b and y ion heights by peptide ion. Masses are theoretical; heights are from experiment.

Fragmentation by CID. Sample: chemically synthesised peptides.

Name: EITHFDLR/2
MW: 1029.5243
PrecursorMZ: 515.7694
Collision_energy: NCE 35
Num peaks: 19
175.119 3 y1+
241.124 1 b4++
243.134 1 b2+
288.203 100 y2+
314.658 1 b5++
344.182 6 b3+
344.182 6 y5++
394.706 19 y6++
403.230 3 y3+
428.714 1 b7++
451.248 3 y7++
481.241 2 b4+
550.298 8 y4+
628.309 2 b5+
687.357 5 y5+
743.336 79 b6+
788.405 10 y6+
856.420 1 b7+
901.489 1 y7+

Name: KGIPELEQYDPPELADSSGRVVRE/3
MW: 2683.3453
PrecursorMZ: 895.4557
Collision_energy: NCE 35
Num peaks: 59
263.155 1 b5++
299.208 1 b3+
304.162 1 y2+
319.697 1 b6++
358.214 1 y6++
384.219 1 b7++
396.261 1 b4+
403.230 1 y3+
445.246 4 y8++
448.248 1 b8++
502.298 1 y4+
502.760 1 y9++
525.303 1 b5+
529.779 1 b9++
538.278 1 y10++
587.293 1 b10++
594.820 2 y11++
638.387 1 b6+
658.399 1 y5+
659.341 2 y12++
684.346 1 b12++
707.868 1 y13++
715.421 1 y6+
748.867 4 b13++
756.394 100 y14++
767.430 1 b7+
802.453 1 y7+
805.409 1 b14++
813.908 1 y15++
889.485 1 y8+
895.439 1 y16++
895.488 1 b8+
898.441 1 b16++
941.957 1 b17++
959.469 2 y17++
985.473 1 b18++
1004.512 1 y9+
1023.990 2 y18++
1058.552 1 b9+
1075.549 1 y10+
1080.532 2 y19++
1092.034 1 b20++
1141.569 1 b21++
1145.053 1 y20++
1173.579 26 b10+
1188.633 1 y11+
1191.103 1 b22++
1193.580 12 y21++
1250.122 1 y22++
1270.631 1 b11+
1278.632 2 y23++
1317.676 1 y12+
1367.684 1 b12+
1414.729 1 y13+
1496.727 1 b13+
1511.781 4 y14+
1609.811 1 b14+
1680.848 1 b15+
1795.875 1 b16+

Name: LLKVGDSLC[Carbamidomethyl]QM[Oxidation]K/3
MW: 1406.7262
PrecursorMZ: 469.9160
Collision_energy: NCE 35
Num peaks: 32
147.113 1 y1+
227.175 12 b2+
256.184 1 b5++
291.622 16 y4++
294.148 3 y2+
313.697 1 b6++
348.164 14 y5++
355.270 3 b3+
357.213 4 b7++
391.680 8 y6++
413.755 20 b8++
422.207 14 y3+
454.339 3 b4+
477.705 1 y8++
493.771 4 b9++
511.360 1 b5+
527.239 6 y9++
557.800 2 b10++
582.237 98 y4+
591.286 100 y10++
626.387 6 b6+
631.318 5 b11++
647.828 30 y11++
695.321 11 y5+
713.419 18 b7+
782.354 2 y6+
826.503 6 b8+
897.380 1 y7+
954.402 1 y8+
986.534 1 b9+
1053.470 1 y9+
1114.593 1 b10+

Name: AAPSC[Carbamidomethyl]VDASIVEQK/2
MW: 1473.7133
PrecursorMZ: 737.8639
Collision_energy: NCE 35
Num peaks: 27
240.134 1 b3+
275.171 1 y2+
327.166 1 b4+
404.214 2 y3+
445.235 1 y8++
487.197 1 b5+
503.282 3 y4+
574.784 1 y10++
586.265 2 b6+
616.366 1 y5+
618.300 1 y11++
666.827 100 y12++
701.292 1 b7+
702.345 1 y13++
703.398 3 y6+
772.329 1 b8+
774.436 2 y7+
859.361 1 b9+
889.463 5 y8+
972.445 1 b10+
988.531 3 y9+
1071.514 3 b11+
1148.562 1 y10+
1200.557 1 b12+
1235.594 1 y11+
1328.615 1 b13+
1332.646 1 y12+

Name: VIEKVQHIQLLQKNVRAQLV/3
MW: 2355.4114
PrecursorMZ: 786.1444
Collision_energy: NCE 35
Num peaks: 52
231.170 1 y2+
285.186 1 b5++
342.202 3 b3+
343.221 1 y6++
349.216 1 b6++
359.229 1 y3+
400.243 2 y7++
417.745 2 b7++
430.266 1 y4+
470.297 6 b4+
474.287 1 b8++
528.320 3 y9++
538.317 7 b9++
569.366 15 b5+
584.862 4 y10++
586.367 18 y5+
594.859 14 b10++
641.404 9 y11++
651.401 15 b11++
685.436 11 y6+
697.424 11 b6+
705.433 10 y12++
715.430 63 b12++
761.975 17 y13++
779.477 1 b13++
799.478 41 y7+
830.504 38 y14++
834.483 12 b7+
836.499 7 b14++
886.033 37 b15++
894.534 47 y15++
927.573 33 y8+
944.068 93 y16++
947.567 11 b8+
964.084 12 b16++
999.602 10 b17++
1008.115 46 y17++
1055.632 31 y9+
1063.631 30 b18++
1072.637 100 y18++
1075.626 7 b9+
1120.173 3 b19++
1129.179 5 y19++
1168.716 10 y10+
1188.710 6 b10+
1281.800 6 y11+
1301.794 7 b11+
1409.859 3 y12+
1429.853 3 b12+
1522.943 2 y13+
1557.948 1 b13+
1660.002 1 y14+

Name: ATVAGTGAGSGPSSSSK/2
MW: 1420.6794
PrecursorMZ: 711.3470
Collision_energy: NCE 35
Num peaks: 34
234.145 3 y2+
272.160 4 b3+
321.177 8 y3+
343.198 14 b4+
397.188 1 y9++
400.219 3 b5+
408.209 8 y4+
461.217 1 y11++
495.241 1 y5+
501.267 6 b6+
540.252 22 y13++
558.288 5 b7+
575.770 29 y14++
592.294 23 y6+
625.305 35 y15++
629.325 13 b8+
649.315 59 y7+
675.828 3 y16++
686.347 8 b9+
736.347 33 y8+
773.379 15 b10+
793.369 100 y9+
830.400 6 b11+
864.406 34 y10+
921.427 71 y11+
927.453 1 b12+
1014.485 6 b13+
1022.475 26 y12+
1079.496 68 y13+
1101.517 7 b14+
1150.533 22 y14+
1188.549 4 b15+
1249.602 2 y15+
1275.581 5 b16+

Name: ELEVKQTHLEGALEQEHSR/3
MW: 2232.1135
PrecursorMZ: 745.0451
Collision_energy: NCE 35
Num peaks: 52
243.134 6 b2+
262.151 12 y2+
300.174 3 b5++
328.659 3 y5++
364.203 1 b6++
372.177 17 b3+
393.180 2 y6++
399.210 25 y3+
449.723 4 y7++
471.245 7 b4+
483.256 17 b8++
485.241 4 y8++
513.752 18 y9++
528.253 27 y4+
539.798 11 b9++
578.273 11 y10++
599.340 4 b5+
604.320 21 b10++
632.830 14 b11++
634.815 18 y11++
656.311 41 y5+
668.349 20 b12++
703.345 27 y12++
724.891 21 b13++
727.398 46 b6+
753.868 14 y13++
785.354 60 y6+
789.412 16 b14++
817.898 44 y14++
828.446 5 b7+
853.441 12 b15++
881.945 100 y15++
898.438 53 y7+
917.963 7 b16++
931.479 75 y16++
965.505 21 b8+
969.475 22 y8+
986.492 24 b17++
996.001 55 y17++
1026.496 70 y9+
1030.008 9 b18++
1052.543 1 y18++
1078.589 6 b9+
1155.539 49 y10+
1207.632 6 b10+
1264.653 1 b11+
1268.623 11 y11+
1335.690 3 b12+
1405.682 1 y12+
1448.774 1 b13+
1577.817 1 b14+
1634.788 1 y14+